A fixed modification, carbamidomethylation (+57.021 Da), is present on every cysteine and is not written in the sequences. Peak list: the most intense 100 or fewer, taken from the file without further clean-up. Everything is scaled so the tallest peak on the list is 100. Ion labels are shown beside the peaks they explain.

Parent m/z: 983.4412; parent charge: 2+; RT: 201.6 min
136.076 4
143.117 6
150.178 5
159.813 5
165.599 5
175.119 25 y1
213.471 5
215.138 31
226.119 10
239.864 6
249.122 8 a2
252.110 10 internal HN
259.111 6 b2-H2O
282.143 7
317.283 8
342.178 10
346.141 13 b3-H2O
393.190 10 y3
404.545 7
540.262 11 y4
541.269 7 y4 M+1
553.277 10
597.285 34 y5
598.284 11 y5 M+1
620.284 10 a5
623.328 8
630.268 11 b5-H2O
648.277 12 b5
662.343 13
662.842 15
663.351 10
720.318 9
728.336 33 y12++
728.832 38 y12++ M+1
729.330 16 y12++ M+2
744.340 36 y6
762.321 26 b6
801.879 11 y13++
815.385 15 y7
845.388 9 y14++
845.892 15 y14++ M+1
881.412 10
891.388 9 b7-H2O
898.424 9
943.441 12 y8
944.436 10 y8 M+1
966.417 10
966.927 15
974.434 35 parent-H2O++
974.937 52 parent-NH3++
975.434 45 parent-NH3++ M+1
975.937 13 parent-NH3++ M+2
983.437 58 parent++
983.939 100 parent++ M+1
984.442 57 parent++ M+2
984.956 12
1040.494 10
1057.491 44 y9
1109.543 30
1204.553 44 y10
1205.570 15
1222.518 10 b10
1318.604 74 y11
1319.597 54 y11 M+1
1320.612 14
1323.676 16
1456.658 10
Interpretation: EFSFHNFNQAFGFMSR
Estimated probability: 99%
Elemental formula: C91H120N24O24S | Calculated monoisotopic mass: 1964.8628 Da | Intensity explained: 75% | Protein match: Pterin-4-alpha-carbinolamine dehydratase 2 (PCBD2, Q9H0N5) | Species: Homo sapiens

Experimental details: Origin (species): Homo sapiens. Sample conditions: material: peripheral blood mononuclear cell nuclear extract; treatment: none (nuclear proteome); extract: nuclear extract, FASP digest; method: label-free, SAX fractionation; fraction: SAX pH 4. Digestion was done with trypsin. Peptide fragmentation: HCD.